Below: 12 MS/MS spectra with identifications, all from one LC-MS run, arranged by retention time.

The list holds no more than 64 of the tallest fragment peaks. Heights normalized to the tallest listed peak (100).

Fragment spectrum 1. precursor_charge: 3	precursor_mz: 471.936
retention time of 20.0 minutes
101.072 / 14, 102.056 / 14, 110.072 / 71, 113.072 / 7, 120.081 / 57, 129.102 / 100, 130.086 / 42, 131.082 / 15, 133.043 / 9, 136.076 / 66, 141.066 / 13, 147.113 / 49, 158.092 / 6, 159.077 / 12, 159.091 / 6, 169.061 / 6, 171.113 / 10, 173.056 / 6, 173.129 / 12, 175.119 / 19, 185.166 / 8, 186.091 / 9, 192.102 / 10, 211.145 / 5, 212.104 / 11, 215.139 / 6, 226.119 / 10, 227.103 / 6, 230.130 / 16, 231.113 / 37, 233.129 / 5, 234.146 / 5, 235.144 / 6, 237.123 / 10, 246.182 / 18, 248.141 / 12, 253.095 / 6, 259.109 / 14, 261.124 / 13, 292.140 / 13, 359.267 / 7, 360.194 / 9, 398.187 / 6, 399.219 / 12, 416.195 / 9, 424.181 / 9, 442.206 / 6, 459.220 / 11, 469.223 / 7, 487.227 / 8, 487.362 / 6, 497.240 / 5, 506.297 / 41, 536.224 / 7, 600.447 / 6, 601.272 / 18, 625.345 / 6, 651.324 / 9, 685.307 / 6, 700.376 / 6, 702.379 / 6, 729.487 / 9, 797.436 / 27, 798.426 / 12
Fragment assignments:
| m/z | ion |
|---|---|
| 147.113 | y1 +K |
| 246.182 | y2 +V |
| 359.267 | y3 +L |
| 487.362 | y4 +K |
| 600.447 | y5 +L |
| 729.487 | y6 +E |
| 459.220 | b5 |
| 129.102 | y1-H2O |
| 130.086 | y1-NH3 |
| 625.345 | b12-H2O++ |
| 102.056 | imm. E |
Call: KGDASPEELKLVK [99%]
Formula: C62H108N16O21 | Protein: 60S ribosomal protein L13 (RRG08_047022, A0AAE1E5A4) | Precursor neutral mass: 1412.786 Da

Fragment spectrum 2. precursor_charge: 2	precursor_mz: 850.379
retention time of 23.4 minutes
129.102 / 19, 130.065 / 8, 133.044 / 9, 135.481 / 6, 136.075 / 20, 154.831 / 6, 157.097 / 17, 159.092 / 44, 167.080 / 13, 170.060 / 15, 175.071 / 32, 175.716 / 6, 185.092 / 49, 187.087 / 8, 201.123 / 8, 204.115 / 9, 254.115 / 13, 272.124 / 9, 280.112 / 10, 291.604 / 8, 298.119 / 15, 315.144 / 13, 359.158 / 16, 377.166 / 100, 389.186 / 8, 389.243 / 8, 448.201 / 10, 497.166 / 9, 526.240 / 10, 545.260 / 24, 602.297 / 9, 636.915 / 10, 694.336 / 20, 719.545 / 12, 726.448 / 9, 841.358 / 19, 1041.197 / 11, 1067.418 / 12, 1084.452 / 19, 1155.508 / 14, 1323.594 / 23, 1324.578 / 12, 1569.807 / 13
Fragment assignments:
| m/z | ion |
|---|---|
| 280.112 | y3 +SSS |
| 377.166 | y4 +P |
| 448.201 | y5 +A |
| 545.260 | y6 +P |
| 315.144 | b2 +WQ |
| 1084.452 | b9 |
| 1155.508 | b10 +A |
| 1323.594 | b12 +PA |
| 175.071 | y2-H2O |
| 359.158 | y4-H2O |
| 298.119 | b2-NH3 |
| 1067.418 | b9-NH3 |
| 841.358 | precursor-H2O++ |
| 157.097 | internal-PS-CO |
| 167.080 | internal-PS-H2O |
| 185.092 | internal-PS |
| 254.115 | internal-PSS-H2O |
| 272.124 | internal-PSS |
| 526.240 | internal-PHGYA |
| 136.075 | imm. Y |
| 159.092 | imm. W |
Call: WQSNNPHGYAPAPSSS [90%]
Formula: C74H102N22O25 | Protein: UDP-glucose 4-epimerase (RRG08_002096, A0AAE0ZKR1) | Precursor neutral mass: 1698.743 Da

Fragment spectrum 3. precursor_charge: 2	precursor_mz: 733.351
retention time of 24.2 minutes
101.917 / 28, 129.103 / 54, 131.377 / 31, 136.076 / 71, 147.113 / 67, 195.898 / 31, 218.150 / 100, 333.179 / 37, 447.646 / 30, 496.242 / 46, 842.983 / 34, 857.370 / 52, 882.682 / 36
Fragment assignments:
| m/z | ion |
|---|---|
| 147.113 | y1 +K |
| 218.150 | y2 +A |
| 333.179 | y3 +D |
| 496.242 | y4 +Y |
| 129.103 | y1-H2O |
| 136.076 | imm. Y |
Call: EYAYMKALYDAK [90%]
Formula: C68H100N14O20S | Protein: Serine/threonine-protein kinase RIO2 (RRG08_028766, A0AAE0ZM90) | Precursor neutral mass: 1464.687 Da

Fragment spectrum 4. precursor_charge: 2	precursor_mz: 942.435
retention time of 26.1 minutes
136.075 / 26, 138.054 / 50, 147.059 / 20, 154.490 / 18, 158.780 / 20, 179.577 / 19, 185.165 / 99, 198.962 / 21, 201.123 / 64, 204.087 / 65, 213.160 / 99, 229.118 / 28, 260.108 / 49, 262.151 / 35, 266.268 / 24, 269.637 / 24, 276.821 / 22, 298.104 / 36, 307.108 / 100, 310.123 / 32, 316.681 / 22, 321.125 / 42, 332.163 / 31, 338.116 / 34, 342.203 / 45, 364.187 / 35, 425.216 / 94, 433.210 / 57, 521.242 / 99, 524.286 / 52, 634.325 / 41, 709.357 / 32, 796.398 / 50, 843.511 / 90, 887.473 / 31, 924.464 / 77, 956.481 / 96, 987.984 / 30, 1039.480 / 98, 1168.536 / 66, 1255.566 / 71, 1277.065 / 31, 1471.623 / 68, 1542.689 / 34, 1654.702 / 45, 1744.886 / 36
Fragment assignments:
| m/z | ion |
|---|---|
| 262.151 | y2 +SR |
| 425.216 | y3 +Y |
| 524.286 | y4 +V |
| 709.357 | y6 +NA |
| 796.398 | y7 +S |
| 924.464 | y8 +Q |
| 1039.480 | y9 +D |
| 1168.536 | y10 +E |
| 1255.566 | y11 +S |
| 1471.623 | y13 +DT |
| 1542.689 | y14 +A |
| 213.160 | b2 +IV |
| 342.203 | b3 +E |
| 1654.702 | y15-NH3 |
| 185.165 | a2 |
| 201.123 | internal-VE-CO |
| 229.118 | internal-VE |
| 136.075 | imm. Y |
Call: IVEADTSEDQSNAVYSR [99%]
Formula: C77H122N22O33 | Protein: Sodium/potassium-transporting ATPase subunit alpha (RRG08_063523, A0AAE1B364) | Precursor neutral mass: 1882.855 Da

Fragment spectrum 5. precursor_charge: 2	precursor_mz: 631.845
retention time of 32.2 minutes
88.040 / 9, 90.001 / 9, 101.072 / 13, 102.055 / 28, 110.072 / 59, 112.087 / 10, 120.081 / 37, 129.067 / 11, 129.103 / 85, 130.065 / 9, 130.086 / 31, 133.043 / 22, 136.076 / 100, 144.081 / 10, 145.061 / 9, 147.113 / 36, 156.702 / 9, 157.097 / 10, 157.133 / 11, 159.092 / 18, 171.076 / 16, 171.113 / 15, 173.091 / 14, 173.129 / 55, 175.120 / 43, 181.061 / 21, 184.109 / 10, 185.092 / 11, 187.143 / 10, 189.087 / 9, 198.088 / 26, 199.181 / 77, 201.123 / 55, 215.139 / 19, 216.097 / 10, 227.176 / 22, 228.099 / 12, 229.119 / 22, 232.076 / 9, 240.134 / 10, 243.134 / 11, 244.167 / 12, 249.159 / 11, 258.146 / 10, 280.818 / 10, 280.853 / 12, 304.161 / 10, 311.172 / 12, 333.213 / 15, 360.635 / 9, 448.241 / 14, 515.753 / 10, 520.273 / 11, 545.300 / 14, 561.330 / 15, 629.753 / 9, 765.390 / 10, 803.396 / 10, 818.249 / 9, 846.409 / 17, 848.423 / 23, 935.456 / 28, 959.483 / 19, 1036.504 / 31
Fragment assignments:
| m/z | ion |
|---|---|
| 147.113 | y1 +K |
| 333.213 | y3 +SV |
| 448.241 | y4 +D |
| 561.330 | y5 +I |
| 848.423 | y8 +GET |
| 935.456 | y9 +S |
| 1036.504 | y10 +T |
| 227.176 | b2 +LL |
| 129.103 | y1-H2O |
| 130.086 | y1-NH3 |
| 199.181 | a2 |
| 88.040 | imm. D |
| 102.055 | imm. E |
Call: LLTSGETIDSVK [99%]
Formula: C54H95N13O21 | Protein: AP-2 complex subunit alpha (RRG08_004298, A0AAE0YDK7) | Precursor neutral mass: 1261.675 Da

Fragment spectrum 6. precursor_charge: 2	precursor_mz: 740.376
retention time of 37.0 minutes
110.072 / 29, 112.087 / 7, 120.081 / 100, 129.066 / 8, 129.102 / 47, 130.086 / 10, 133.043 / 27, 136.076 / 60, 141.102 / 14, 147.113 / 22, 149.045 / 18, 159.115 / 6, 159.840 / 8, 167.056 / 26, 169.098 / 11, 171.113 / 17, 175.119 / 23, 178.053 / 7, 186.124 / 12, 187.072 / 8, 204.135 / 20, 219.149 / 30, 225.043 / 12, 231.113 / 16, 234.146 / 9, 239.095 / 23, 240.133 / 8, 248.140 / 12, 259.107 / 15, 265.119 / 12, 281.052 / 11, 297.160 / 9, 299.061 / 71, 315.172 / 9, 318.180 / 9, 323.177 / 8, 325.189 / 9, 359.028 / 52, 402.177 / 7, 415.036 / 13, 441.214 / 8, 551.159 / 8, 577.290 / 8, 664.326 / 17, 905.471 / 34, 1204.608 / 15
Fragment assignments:
| m/z | ion |
|---|---|
| 147.113 | y1 +K |
| 234.146 | y2 +S |
| 577.290 | y7 |
| 664.326 | y8 +S |
| 905.471 | y11 +GAI |
| 1204.608 | y14 +EGI |
| 129.102 | y1-H2O |
| 130.086 | y1-NH3 |
| 259.107 | b2-NH3 |
| 248.140 | a2 |
| 120.081 | imm. F |
Call: QFEGIGAISGGGATSK [90%]
Formula: C63H102N18O23 | Protein: galactosylceramidase (RRG08_066151, A0AAE0ZDM6) | Precursor neutral mass: 1478.737 Da

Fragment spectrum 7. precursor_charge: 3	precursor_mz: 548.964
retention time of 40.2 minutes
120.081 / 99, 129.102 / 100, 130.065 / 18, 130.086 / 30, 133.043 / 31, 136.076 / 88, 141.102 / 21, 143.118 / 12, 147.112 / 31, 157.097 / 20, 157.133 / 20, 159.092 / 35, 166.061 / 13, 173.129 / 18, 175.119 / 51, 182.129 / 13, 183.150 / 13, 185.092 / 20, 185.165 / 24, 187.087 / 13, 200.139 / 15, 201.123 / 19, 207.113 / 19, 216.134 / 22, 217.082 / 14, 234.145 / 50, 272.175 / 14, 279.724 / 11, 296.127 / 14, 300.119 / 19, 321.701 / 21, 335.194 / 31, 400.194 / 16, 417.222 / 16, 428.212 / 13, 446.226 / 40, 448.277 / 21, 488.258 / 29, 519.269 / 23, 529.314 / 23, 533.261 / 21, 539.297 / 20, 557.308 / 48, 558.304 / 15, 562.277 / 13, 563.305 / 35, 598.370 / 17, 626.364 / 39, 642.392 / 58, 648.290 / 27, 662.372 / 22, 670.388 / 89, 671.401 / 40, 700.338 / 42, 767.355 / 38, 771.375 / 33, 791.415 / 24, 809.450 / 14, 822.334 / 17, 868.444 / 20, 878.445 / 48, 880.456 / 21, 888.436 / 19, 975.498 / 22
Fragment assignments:
| m/z | ion |
|---|---|
| 147.112 | y1 +K |
| 234.145 | y2 +S |
| 335.194 | y3 +T |
| 448.277 | y4 +L |
| 563.305 | y5 +D |
| 662.372 | y6 +V |
| 791.415 | y7 +E |
| 878.445 | y8 +S |
| 975.498 | y9 +P |
| 488.258 | y9++ |
| 557.308 | b5 |
| 670.388 | b6 +L |
| 129.102 | y1-H2O |
| 130.086 | y1-NH3 |
| 216.134 | y2-H2O |
| 539.297 | b5-H2O |
| 157.133 | a2 |
| 642.392 | a6 |
Call: ALRDTLPSEVDLTSK [99%]
Formula: C70H121N19O26 | Protein: Proteasome subunit alpha type (RRG08_030987, A0AAE1DMX4) | Precursor neutral mass: 1643.870 Da

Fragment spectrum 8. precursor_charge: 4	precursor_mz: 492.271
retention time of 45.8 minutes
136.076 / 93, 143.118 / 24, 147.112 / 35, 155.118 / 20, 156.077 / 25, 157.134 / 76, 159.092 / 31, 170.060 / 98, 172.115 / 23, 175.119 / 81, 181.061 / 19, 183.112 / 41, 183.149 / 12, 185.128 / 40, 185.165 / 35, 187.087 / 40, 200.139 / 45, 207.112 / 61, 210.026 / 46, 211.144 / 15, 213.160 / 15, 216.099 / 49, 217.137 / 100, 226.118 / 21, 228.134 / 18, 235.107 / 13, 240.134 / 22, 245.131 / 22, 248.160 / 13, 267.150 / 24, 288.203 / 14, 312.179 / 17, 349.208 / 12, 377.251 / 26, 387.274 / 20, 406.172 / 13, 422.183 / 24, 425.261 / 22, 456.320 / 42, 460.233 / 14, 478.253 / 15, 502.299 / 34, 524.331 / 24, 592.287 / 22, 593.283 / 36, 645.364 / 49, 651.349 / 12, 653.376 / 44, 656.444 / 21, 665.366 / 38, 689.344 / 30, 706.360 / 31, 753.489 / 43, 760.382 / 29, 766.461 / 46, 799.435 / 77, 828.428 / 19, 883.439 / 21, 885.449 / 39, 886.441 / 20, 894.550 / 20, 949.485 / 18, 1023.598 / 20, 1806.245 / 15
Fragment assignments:
| m/z | ion |
|---|---|
| 175.119 | y1 +R |
| 312.179 | y2 +H |
| 425.261 | y3 +L |
| 524.331 | y4 +V |
| 653.376 | y5 +E |
| 766.461 | y6 +I |
| 894.550 | y7 +K |
| 1023.598 | y8 +E |
| 185.128 | b2 +AL |
| 592.287 | b11-NH3++ |
| 157.134 | a2 |
Call: ALSQLAETEEKIEVLHR [99%]
Formula: C85H144N24O29 | Protein: Sorting nexin-2 (RRG08_044107, A0AAE0Z795) | Precursor neutral mass: 1965.055 Da

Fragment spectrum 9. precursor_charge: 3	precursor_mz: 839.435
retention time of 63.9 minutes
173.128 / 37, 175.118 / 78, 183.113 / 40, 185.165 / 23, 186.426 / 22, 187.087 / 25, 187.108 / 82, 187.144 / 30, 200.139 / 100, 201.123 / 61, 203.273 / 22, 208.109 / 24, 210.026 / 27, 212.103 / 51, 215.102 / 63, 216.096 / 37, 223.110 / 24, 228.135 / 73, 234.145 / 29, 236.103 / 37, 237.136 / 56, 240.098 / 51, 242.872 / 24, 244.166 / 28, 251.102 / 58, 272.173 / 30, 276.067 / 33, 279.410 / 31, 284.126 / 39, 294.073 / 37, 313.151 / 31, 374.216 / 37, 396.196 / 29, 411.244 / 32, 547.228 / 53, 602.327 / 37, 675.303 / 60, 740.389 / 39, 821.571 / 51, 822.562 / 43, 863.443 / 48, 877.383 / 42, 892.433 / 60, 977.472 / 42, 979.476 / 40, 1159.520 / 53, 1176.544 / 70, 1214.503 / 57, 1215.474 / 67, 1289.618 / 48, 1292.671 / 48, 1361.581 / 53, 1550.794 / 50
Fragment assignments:
| m/z | ion |
|---|---|
| 175.118 | y1 +R |
| 374.216 | y3 +AQ |
| 602.327 | y5 +LD |
| 877.383 | y7 +C[Carbamidomethyl]D |
| 1176.544 | y10 +GNK |
| 1289.618 | y11 +I |
| 228.135 | b2 +NL |
| 1159.520 | y10-NH3 |
| 200.139 | a2 |
| 313.151 | internal-TNP |
Call: NLTNPNTVIFLIGNKC[Carbamidomethyl]DLDAQR [90%]
Formula: C108H178N32O35S | Protein: Ras-related protein Rab-14 (RRG08_041868, A0AAE1CQN5) | Precursor neutral mass: 2515.283 Da

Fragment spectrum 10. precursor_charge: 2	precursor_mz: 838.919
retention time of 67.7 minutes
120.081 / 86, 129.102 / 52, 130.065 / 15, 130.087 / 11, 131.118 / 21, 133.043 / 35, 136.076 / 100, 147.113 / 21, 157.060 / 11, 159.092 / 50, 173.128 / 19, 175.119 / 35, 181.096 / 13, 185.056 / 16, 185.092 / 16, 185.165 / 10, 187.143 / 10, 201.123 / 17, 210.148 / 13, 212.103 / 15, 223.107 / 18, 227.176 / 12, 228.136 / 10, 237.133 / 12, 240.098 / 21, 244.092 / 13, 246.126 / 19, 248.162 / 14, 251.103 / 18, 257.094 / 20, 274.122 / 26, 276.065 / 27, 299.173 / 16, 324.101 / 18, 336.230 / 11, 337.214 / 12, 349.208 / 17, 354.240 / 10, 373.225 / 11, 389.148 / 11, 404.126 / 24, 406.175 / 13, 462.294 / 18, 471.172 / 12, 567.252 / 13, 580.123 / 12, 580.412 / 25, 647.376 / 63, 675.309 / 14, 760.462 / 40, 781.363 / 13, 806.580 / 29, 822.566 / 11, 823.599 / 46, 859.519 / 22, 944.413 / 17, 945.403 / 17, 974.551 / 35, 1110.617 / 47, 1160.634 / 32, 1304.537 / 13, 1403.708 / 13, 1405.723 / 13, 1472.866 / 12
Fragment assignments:
| m/z | ion |
|---|---|
| 147.113 | y1 +K |
| 248.162 | y2 +T |
| 349.208 | y3 +T |
| 462.294 | y4 +L |
| 647.376 | y6 +GQ |
| 760.462 | y7 +L |
| 859.519 | y8 +V |
| 974.551 | y9 +D |
| 1160.634 | y10 +W |
| 1403.708 | y12 +DQ |
| 274.122 | b2 +IC[Carbamidomethyl] |
| 389.148 | b3 +D |
| 129.102 | y1-H2O |
| 130.087 | y1-NH3 |
| 246.126 | a2 |
| 299.173 | internal-LGQ |
| 404.126 | internal-C[Carbamidomethyl]DQ |
| 133.043 | imm. C(cam) |
| 159.092 | imm. W |
Call: IC[Carbamidomethyl]DQWDVLGQLTTK [99%]
Formula: C73H117N19O24S | Protein: F-actin cross-linking protein (RRG08_054360, A0AAE1B499) | Precursor neutral mass: 1675.823 Da

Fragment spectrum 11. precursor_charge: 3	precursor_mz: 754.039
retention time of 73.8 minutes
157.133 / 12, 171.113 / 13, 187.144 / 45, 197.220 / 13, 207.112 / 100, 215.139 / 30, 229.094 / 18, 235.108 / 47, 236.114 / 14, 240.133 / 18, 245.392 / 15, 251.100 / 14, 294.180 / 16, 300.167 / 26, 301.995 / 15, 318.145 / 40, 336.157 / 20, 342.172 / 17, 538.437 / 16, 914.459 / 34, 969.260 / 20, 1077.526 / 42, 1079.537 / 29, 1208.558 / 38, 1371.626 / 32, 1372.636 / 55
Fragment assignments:
| m/z | ion |
|---|---|
| 294.180 | y2 +FK |
| 914.459 | y7 |
| 1077.526 | y8 +Y |
| 1208.558 | y9 +M |
| 1371.626 | y10 +Y |
| 235.108 | b2 +AY |
| 336.157 | b3 +T |
| 318.145 | b3-H2O |
| 207.112 | a2 |
| 171.113 | internal-LG |
| 187.144 | internal-TL-CO |
| 215.139 | internal-TL |
| 229.094 | internal-GGN |
| 251.100 | internal-YS |
| 236.114 | b2 isotope |
Call: AYTLLGGNVYMYSFEEKFK [90%]
Formula: C107H154N22O30S | Precursor neutral mass: 2259.095 Da

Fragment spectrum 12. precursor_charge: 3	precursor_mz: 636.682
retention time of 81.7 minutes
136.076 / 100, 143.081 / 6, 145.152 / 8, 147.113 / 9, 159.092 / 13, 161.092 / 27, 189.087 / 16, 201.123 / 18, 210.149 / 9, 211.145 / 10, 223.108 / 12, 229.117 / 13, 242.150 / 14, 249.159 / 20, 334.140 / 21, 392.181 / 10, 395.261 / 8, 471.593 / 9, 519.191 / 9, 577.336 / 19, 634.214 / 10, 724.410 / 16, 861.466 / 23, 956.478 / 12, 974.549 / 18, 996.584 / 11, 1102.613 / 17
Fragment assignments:
| m/z | ion |
|---|---|
| 147.113 | y1 +K |
| 577.336 | y5 |
| 724.410 | y6 +F |
| 861.466 | y7 +H |
| 974.549 | y8 +I |
| 1102.613 | y9 +Q |
| 189.087 | b2 +TS |
| 334.140 | b3-H2O |
| 161.092 | a2 |
| 201.123 | internal-LD-CO |
| 229.117 | internal-LD |
| 242.150 | internal-LQ |
| 392.181 | internal-YLD |
| 136.076 | imm. Y |
Call: TSYLDILQIHFPSFVK [90%]
Formula: C92H138N20O24 | Protein: NADP-dependent oxidoreductase domain-containing protein (RRG08_018086, A0AAE0ZEC3) | Precursor neutral mass: 1907.024 Da

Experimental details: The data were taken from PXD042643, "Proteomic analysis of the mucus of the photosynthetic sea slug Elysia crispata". The sample derives from Elysia crispata. Conditions of this sample: material: mucus; time: adult. The protease here was trypsin. Fragment spectra were generated by HCD and measured on Q Exactive.